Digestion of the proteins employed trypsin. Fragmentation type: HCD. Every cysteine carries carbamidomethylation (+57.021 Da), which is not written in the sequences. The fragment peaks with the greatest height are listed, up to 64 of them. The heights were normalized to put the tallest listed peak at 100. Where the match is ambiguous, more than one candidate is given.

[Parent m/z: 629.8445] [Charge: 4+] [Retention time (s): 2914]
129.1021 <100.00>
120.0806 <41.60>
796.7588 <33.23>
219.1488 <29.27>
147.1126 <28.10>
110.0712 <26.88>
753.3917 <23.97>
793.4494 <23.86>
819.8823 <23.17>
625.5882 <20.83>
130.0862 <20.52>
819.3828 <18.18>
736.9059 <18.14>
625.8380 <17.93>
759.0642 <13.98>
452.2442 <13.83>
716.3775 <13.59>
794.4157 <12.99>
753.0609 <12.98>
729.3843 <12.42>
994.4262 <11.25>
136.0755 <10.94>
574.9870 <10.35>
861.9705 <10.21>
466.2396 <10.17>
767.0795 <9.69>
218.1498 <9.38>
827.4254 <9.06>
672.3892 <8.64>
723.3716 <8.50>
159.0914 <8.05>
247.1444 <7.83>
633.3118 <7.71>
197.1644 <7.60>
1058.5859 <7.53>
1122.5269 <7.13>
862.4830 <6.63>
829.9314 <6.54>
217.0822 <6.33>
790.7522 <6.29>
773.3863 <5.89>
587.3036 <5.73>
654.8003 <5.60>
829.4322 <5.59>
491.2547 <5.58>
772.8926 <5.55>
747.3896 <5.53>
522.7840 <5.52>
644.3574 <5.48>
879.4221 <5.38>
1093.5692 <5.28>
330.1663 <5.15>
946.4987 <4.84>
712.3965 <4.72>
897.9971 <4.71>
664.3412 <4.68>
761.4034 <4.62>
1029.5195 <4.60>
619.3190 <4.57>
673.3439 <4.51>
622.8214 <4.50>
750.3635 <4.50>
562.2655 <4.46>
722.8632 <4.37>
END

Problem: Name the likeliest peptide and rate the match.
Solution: KLQSEHAHLEATINQLRSELAK
Reliability: 99%

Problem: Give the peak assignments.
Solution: 110.0712 H immonium; 129.1021 y1-H2O; 130.0862 y1-NH3; 147.1126 y1; 217.0822 int(SE); 218.1498 y2; 330.1663 int(SEL); 466.2396 b8²⁺; 522.7840 b9²⁺; 574.9870 y15³⁺; 587.3036 b10²⁺; 622.8214 b11²⁺; 625.5882 prec-NH3⁴⁺; 625.8380 prec-NH3⁴⁺ isotope; 644.3574 y17³⁺; 664.3412 b12-H2O²⁺; 672.3892 y12²⁺; 673.3439 b12²⁺; 716.3775 y19³⁺; 723.3716 b6; 729.3843 b19³⁺; 736.9059 y13²⁺; 759.0642 y20³⁺; 767.0795 b20³⁺; 790.7522 b21³⁺; 793.4494 y14²⁺; 794.4157 b7; 796.7588 y21³⁺; 861.9705 y15²⁺; 1058.5859 y9; 1093.5692 b19²⁺

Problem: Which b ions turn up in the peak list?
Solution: b6, b7, b8, b9, b10, b11, b12, b19, b20 and b21.

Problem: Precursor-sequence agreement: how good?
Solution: The calculated m/z comes out at 629.8449, for an error of -0.7 ppm.

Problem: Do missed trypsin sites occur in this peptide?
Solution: 2 missed, following K1 and R17.

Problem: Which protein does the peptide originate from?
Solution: Early endosome antigen 1 (Eea1, Q8BL66, Mus musculus), residues 257 to 278.